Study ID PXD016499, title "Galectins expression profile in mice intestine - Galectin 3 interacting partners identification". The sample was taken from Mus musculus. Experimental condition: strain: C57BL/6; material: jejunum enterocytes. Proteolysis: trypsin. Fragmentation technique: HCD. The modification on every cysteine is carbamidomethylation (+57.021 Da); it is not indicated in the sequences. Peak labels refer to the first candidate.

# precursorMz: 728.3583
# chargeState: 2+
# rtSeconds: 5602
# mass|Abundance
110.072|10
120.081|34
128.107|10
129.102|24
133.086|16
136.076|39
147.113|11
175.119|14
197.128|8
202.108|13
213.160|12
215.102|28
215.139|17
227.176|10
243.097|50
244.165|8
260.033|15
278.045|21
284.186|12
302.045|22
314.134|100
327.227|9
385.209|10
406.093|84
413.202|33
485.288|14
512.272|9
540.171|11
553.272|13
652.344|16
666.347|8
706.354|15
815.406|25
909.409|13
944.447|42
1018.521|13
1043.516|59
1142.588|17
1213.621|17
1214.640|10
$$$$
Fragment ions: y1 +R = 175.119; y5 = 553.272; y6 +V = 652.344; y7 +Y = 815.406; y8 +E = 944.447; y9 +V = 1043.516; y10 +V = 1142.588; y11 +A = 1213.621; b2 +[Delta:H(2)C(2)]-SE = 243.097; b3 +A = 314.134; b4 +V = 413.202; b5 +V = 512.272; a2 = 215.102; a4 = 385.209; imm F = 120.081; imm Y = 136.076
Match: [Delta:H(2)C(2)]-SEAVVEYVFSGSR (confidence 0.75)
Measured neutral mass: 1454.702 Da